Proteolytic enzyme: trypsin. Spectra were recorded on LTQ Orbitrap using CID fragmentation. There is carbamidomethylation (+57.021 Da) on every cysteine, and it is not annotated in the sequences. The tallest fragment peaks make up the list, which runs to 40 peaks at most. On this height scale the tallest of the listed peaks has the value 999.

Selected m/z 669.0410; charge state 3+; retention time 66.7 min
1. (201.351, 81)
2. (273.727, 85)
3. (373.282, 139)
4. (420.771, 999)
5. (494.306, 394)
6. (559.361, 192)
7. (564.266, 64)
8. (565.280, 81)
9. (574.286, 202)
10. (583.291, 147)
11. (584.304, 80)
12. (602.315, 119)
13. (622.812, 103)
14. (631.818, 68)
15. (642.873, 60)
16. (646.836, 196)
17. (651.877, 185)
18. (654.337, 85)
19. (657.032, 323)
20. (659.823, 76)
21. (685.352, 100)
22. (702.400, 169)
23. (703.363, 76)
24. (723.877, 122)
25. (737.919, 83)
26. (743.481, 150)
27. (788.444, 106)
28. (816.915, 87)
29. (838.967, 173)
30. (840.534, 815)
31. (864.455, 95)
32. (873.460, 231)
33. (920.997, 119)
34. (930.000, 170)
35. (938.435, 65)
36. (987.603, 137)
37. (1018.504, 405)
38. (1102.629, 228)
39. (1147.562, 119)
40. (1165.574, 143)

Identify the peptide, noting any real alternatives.
#1 AGSITTATSLDFPALWLLK (firm)

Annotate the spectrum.
373.282 -> y3+; 420.771 -> y7++; 494.306 -> y8++; 559.361 -> y4+; 584.304 -> b7-H2O+; 602.315 -> b7+; 642.873 -> y11-H2O++; 651.877 -> y11++; 685.352 -> b8-H2O+; 702.400 -> y12++; 703.363 -> b8+; 737.919 -> y13++; 743.481 -> y6+; 788.444 -> y14++; 838.967 -> y15++; 840.534 -> y7+; 987.603 -> y8+; 1018.504 -> b11+; 1102.629 -> y9+; 1147.562 -> b12-H2O+; 1165.574 -> b12+